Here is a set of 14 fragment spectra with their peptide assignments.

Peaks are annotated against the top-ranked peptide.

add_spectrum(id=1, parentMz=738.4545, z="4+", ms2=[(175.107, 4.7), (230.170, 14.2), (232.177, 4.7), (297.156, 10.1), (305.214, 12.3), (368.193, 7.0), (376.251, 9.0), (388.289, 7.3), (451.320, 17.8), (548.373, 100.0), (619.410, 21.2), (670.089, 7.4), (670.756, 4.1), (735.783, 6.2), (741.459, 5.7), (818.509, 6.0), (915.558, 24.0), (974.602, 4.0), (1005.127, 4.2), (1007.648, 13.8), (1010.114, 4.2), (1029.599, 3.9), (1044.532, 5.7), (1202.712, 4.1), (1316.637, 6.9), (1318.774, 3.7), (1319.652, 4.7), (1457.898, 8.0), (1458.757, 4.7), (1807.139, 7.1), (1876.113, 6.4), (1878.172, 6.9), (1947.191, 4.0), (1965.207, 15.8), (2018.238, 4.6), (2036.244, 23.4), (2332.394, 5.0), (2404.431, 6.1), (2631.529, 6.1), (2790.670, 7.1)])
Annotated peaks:
451.320 y1
548.373 y2
619.410 y3
818.509 y5
915.558 y6
376.251 b1
1007.648 b5
1807.139 b10
1878.172 b11
1965.207 b12
2036.244 b13
2332.394 b16
1947.191 b12-H2O
974.602 b12-NH3++
2018.238 b13-H2O
1010.114 b13-NH3++
297.156 internal PAQ
368.193 internal APAQ
305.214 tag ion
Sequence: (+304.21)-AGAK(+304.21)APAK(+304.21)AQASAPAQAPK(+304.21) (prob. 0.99)
Molecular formula: C107[13C]28H228N28[15N]8O35
Explained intensity: 70%
Bonds covered: 10 of 18
Order taken from the database: G2-A5, P6-Q10, A15-Q16

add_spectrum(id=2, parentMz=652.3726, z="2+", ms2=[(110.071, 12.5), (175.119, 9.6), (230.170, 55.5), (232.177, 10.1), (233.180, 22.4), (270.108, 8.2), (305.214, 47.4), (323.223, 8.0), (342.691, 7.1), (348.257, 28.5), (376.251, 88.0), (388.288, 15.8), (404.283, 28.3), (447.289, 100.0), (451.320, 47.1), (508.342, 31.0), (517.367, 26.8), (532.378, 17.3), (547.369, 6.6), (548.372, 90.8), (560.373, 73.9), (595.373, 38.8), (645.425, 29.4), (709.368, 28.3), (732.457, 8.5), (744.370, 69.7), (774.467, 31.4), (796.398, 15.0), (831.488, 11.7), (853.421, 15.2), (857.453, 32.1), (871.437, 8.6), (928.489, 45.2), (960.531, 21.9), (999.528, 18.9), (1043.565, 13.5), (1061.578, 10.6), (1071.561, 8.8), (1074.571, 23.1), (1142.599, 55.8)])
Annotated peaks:
451.320 y1
508.342 y2
595.373 y3
744.370 y4
857.453 y5
928.489 y6
376.251 b1
447.289 b2
560.373 b3
709.368 b4
796.398 b5
853.421 b6
348.257 a1
532.378 a3
305.214 tag ion
Sequence: [+304.2071]-AAIC[+45.9877]SGK[+304.2071] (prob. 0.90)

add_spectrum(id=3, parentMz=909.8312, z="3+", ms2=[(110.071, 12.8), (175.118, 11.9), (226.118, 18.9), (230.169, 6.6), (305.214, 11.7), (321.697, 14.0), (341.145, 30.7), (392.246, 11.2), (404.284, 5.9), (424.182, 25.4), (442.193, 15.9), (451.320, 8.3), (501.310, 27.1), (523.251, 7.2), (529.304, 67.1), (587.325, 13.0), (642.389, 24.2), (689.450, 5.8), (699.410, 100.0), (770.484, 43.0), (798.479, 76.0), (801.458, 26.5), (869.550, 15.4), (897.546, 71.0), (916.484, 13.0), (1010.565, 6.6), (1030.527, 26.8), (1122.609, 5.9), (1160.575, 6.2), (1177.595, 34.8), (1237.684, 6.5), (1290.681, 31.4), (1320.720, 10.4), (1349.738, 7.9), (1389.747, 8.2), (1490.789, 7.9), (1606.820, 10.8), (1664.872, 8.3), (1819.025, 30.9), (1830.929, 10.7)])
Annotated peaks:
175.118 y1
587.325 y5
801.458 y7
916.484 y8
1030.527 y9
1177.595 y10
1290.681 y11
1389.747 y12
1490.789 y13
1830.929 y16
392.246 b1
529.304 b2
642.389 b3
321.697 b3++
699.410 b4
798.479 b5
897.546 b6
1237.684 b9
1160.575 y10-NH3
1320.720 b10-H2O
501.310 a2
770.484 a5
869.550 a6
226.118 internal PQ
341.145 internal PQD
442.193 internal PQDT
110.071 immonium H
305.214 tag ion
Sequence: (+304.21)-SHIGVVPQDTVLFNDTIANNIR (prob. 0.99)
Molecular formula: C114[13C]7H196N32[15N]2O37
Explained intensity: 85%
Bonds covered: 15 of 21
Order taken from the database: P7-D9, T16-I17, A18-I21

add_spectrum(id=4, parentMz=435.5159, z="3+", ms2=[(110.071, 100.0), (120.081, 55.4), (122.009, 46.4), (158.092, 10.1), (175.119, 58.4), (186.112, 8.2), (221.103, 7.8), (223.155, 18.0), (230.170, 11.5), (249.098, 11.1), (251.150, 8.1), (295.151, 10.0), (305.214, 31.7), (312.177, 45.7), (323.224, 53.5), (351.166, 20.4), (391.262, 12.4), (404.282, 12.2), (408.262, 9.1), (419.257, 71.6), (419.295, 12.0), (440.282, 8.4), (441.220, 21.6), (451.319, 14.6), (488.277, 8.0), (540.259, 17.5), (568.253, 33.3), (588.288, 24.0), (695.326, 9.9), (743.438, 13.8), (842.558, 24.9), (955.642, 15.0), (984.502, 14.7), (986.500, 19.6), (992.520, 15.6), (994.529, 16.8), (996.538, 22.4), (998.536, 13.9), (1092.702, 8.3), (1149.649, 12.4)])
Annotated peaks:
175.119 y1
312.177 y2
441.220 y3
588.288 y4
419.257 b1
568.253 b2
158.092 y1-NH3
295.151 y2-NH3
391.262 a1
540.259 a2
110.071 immonium H
120.081 immonium F
305.214 tag ion
Sequence: [+304.2071]-NC[+45.9877]C[+45.9877]FEHR (prob. 0.90)

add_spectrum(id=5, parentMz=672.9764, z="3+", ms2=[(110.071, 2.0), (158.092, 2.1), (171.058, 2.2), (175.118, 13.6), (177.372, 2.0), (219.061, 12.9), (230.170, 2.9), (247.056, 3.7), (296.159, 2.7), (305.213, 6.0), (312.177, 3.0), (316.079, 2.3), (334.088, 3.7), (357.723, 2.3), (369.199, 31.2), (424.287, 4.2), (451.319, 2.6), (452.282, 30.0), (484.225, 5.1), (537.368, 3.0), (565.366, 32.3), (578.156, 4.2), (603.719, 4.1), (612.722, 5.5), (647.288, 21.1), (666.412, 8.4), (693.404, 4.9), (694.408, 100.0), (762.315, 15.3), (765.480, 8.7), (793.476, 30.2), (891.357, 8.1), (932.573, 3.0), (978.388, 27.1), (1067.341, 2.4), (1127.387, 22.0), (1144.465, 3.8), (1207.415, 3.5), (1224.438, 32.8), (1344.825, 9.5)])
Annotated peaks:
175.118 y1
312.177 y2
369.199 y3
484.225 y4
647.288 y5
762.315 y6
891.357 y7
978.388 y8
1127.387 y9
1224.438 y10
612.722 y10++
452.282 b1
565.366 b2
694.408 b3
793.476 b4
158.092 y1-NH3
1207.415 y10-NH3
603.719 y10-H2O++
424.287 a1
537.368 a2
666.412 a3
765.480 a4
219.061 internal PC[+45.9877]-CO
247.056 internal PC[+45.9877]
316.079 internal PC[+45.9877]S-H2O
334.088 internal PC[+45.9877]S
578.156 internal PC[+45.9877]SED
110.071 immonium H
305.213 tag ion
Sequence: [+304.2071]-FIEVPC[+45.9877]SEDYDGHR (prob. 0.90)

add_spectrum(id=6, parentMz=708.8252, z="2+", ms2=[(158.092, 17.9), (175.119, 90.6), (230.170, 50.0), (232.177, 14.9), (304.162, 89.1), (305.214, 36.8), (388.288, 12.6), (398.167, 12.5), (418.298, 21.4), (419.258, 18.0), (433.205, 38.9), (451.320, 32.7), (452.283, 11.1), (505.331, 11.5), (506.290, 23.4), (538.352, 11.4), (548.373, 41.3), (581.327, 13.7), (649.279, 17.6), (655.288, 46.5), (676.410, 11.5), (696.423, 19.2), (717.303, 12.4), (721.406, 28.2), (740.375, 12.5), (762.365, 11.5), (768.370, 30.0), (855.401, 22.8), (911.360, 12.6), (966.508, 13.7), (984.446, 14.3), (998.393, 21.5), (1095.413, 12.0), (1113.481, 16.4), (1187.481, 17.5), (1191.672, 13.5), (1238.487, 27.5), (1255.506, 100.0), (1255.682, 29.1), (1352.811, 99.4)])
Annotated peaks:
175.119 y1
304.162 y2
433.205 y3
649.279 y5
762.365 y6
911.360 y7
998.393 y8
419.258 b1
506.290 b2
655.288 b3
768.370 b4
855.401 b5
984.446 b6
1113.481 b7
158.092 y1-NH3
740.375 a4
305.214 tag ion
Sequence: [+304.2071]-NSC[+45.9877]ISEEER (prob. 0.90)

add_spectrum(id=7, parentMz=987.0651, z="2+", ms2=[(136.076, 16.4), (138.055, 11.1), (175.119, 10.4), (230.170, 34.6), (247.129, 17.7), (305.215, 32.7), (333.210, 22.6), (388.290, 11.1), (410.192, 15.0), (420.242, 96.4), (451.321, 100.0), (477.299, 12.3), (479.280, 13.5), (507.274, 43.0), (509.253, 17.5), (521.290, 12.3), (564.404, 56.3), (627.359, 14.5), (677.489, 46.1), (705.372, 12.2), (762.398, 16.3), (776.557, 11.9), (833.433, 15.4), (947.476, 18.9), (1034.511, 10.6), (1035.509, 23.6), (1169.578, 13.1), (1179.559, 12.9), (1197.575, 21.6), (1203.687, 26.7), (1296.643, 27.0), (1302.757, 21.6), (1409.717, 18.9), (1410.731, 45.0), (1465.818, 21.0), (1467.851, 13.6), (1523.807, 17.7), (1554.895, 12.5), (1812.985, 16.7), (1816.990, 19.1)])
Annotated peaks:
451.321 y1
564.404 y2
677.489 y3
776.557 y4
420.242 b1
507.274 b2
705.372 b4
762.398 b5
833.433 b6
947.476 b7
1034.511 b8
1197.575 b9
1296.643 b10
1409.717 b11
1179.559 b9-H2O
479.280 a2
1169.578 a9
136.076 immonium Y
305.215 tag ion
Sequence: (+304.21)-DSPTGANSYVIIK(+304.21) (prob. 0.99)
Molecular formula: C76[13C]14H147N17[15N]4O27
Explained intensity: 60%
Bonds covered: 11 of 12
Order taken from the database: P3-T4

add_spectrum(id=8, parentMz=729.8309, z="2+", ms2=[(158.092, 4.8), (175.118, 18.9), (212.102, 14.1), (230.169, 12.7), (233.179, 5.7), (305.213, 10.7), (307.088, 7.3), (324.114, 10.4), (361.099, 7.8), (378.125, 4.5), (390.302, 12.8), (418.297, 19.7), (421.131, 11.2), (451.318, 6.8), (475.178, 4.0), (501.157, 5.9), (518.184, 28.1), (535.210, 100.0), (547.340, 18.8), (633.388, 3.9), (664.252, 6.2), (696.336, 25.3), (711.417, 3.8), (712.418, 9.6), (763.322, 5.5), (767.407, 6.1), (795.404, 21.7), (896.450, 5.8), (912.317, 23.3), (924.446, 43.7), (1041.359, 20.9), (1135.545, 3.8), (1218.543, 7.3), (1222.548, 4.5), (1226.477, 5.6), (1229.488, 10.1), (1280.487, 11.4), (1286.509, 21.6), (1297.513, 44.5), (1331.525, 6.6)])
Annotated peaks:
175.118 y1
324.114 y2
535.210 y4
664.252 y5
763.322 y6
912.317 y7
1041.359 y8
418.297 b1
547.340 b2
696.336 b3
795.404 b4
924.446 b5
1135.545 b7
158.092 y1-NH3
307.088 y2-NH3
421.131 y3-NH3
518.184 y4-NH3
390.302 a1
767.407 a4
896.450 a5
212.102 internal PN
361.099 internal PNC[+45.9877]
305.213 tag ion
Sequence: [+304.2071]-LEC[+45.9877]VEPNC[+45.9877]R (prob. 0.90)

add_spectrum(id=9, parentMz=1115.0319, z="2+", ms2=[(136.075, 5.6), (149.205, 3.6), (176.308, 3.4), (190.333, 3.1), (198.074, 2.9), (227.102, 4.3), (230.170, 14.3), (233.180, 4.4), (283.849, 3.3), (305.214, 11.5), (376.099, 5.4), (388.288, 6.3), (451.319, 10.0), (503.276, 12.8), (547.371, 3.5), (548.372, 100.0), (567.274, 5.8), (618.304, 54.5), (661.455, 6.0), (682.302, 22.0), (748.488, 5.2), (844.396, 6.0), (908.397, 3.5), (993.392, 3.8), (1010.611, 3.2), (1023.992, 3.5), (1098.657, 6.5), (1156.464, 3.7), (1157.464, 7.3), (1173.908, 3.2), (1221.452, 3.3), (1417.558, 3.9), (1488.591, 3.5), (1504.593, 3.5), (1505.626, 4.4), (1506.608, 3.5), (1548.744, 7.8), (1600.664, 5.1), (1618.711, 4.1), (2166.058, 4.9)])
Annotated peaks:
451.319 y1
548.372 y2
661.455 y3
748.488 y4
567.274 b2
682.302 b3
908.397 b5
503.276 b2-CH4SO
618.304 b3-CH4SO
844.396 b5-CH4SO
993.392 b6-CH4SO
1156.464 b7-CH4SO
1504.593 b10-CH4SO
227.102 internal PE
376.099 internal PEC[+45.9877]
136.075 immonium Y
305.214 tag ion
Sequence: [+304.2071]-M[+15.9949]DDPEC[+45.9877]YFNSLPK[+304.2071] (prob. 0.90)

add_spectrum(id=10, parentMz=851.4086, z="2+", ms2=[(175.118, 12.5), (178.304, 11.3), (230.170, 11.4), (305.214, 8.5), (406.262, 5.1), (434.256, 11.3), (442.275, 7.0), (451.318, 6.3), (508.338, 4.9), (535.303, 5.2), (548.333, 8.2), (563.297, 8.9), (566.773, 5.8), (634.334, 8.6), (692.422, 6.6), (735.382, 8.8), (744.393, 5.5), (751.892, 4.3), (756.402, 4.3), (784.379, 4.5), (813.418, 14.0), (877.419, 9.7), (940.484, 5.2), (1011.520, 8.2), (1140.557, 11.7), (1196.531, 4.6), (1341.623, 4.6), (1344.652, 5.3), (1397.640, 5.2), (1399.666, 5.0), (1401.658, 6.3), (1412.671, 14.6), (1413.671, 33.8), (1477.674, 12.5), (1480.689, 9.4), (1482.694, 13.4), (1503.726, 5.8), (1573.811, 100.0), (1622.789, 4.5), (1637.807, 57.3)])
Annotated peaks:
175.118 y1
434.256 b1
563.297 b2
634.334 b3
735.382 b4
1196.531 b8
442.275 y4-CH4SO
406.262 a1
535.303 a2
305.214 tag ion
Sequence: (+304.21)-EEATM(+15.99)ANEALM(+15.99)R (prob. 0.90)
Molecular formula: C62[13C]7H117N17[15N]2O26S2
Explained intensity: 17%
Bonds covered: 6 of 11
Order taken from the database: M5-E8, A9-M11

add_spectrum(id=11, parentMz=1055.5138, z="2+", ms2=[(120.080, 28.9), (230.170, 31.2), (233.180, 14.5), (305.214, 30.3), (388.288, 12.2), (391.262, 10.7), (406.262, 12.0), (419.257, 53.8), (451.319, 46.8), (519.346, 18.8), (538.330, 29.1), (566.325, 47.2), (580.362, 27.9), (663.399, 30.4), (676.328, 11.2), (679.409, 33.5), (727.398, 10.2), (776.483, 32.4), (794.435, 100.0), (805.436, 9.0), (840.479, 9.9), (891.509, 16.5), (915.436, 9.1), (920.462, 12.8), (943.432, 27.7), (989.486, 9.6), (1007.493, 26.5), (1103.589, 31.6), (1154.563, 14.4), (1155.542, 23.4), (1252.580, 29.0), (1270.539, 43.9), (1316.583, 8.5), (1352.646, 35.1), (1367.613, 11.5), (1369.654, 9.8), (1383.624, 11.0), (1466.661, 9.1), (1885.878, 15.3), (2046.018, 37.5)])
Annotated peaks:
451.319 y1
580.362 y2
727.398 y3
840.479 y4
1316.583 y8
419.257 b1
566.325 b2
679.409 b3
794.435 b4
943.432 b5
1270.539 b8
1383.624 b9
663.399 y3-CH4SO
776.483 y4-CH4SO
891.509 y5-CH4SO
1103.589 y7-CH4SO
1252.580 y8-CH4SO
1367.613 y9-CH4SO
1466.661 b10-CH4SO
391.262 a1
538.330 a2
915.436 a5
120.080 immonium F
305.214 tag ion
Sequence: [+304.2071]-NFLDC[+45.9877]PDDLM[+15.9949]EK[+304.2071] (prob. 0.90)

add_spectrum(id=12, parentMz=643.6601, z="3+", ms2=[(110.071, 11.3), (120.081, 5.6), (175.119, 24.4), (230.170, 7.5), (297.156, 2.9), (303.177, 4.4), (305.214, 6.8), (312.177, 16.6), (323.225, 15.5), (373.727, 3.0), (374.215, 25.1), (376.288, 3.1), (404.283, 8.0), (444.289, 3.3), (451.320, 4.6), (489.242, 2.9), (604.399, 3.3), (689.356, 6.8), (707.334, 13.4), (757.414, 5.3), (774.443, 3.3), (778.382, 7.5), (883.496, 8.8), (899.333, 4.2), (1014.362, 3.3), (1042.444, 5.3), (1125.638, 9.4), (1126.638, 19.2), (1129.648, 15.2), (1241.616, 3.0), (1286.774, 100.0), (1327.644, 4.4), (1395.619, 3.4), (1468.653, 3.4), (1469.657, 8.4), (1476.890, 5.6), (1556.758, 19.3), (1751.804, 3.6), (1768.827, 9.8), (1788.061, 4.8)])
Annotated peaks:
175.119 y1
303.177 y2
374.215 y3
489.242 y4
689.356 y6
1042.444 y9
1468.653 y13
774.443 b4
1327.644 b9
778.382 b11++
757.414 b4-NH3
120.081 immonium F
305.214 tag ion
Sequence: [+304.2071]-RPSELGC[+45.9877]FSLDAQR (prob. 0.90)

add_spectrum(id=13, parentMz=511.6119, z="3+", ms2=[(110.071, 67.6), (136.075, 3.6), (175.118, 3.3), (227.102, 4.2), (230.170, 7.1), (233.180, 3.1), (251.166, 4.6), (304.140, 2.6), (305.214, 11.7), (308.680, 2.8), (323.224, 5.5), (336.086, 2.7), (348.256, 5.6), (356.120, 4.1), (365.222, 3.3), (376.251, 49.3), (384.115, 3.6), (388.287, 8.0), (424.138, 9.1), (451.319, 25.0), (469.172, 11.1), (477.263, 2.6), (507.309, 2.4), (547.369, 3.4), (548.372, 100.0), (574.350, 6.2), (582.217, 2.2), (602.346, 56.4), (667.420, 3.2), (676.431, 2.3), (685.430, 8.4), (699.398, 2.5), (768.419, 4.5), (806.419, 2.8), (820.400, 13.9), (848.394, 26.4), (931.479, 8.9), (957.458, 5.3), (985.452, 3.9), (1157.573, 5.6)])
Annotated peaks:
451.319 y1
548.372 y2
685.430 y3
931.479 y5
1157.573 y7
376.251 b1
602.346 b3
699.398 b4
848.394 b5
985.452 b6
667.420 y3-H2O
348.256 a1
574.350 a3
820.400 a5
957.458 a6
227.102 internal PE
384.115 internal PC[+45.9877]H
110.071 immonium H
305.214 tag ion
Sequence: [+304.2071]-APEPC[+45.9877]HPK[+304.2071] (prob. 0.90)

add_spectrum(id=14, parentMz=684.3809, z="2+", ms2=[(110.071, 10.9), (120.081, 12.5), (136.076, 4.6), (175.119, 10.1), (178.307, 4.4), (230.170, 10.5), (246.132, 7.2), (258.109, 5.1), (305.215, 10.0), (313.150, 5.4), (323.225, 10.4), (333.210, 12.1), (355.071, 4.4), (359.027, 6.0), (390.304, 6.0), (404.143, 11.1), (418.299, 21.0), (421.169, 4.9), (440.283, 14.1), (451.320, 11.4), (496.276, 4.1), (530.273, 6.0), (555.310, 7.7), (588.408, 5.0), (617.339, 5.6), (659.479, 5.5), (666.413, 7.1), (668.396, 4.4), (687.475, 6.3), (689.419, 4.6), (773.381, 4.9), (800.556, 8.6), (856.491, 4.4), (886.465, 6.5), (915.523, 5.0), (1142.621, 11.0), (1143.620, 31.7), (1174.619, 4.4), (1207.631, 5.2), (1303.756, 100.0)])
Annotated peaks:
175.119 y1
421.169 y3
418.299 b1
588.408 b3
687.475 b4
800.556 b5
404.143 y3-NH3
773.381 y7-CH4SO
886.465 y8-CH4SO
390.304 a1
659.479 a4
305.215 tag ion
Sequence: [+304.2071]-LLGVLM[+15.9949]PC[+45.9877]R (prob. 0.90)

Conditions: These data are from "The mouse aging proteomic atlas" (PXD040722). Taxonomy: Mus musculus. The protease here was trypsin. The mass spectrometer used for acquisition was Orbitrap Fusion Lumos.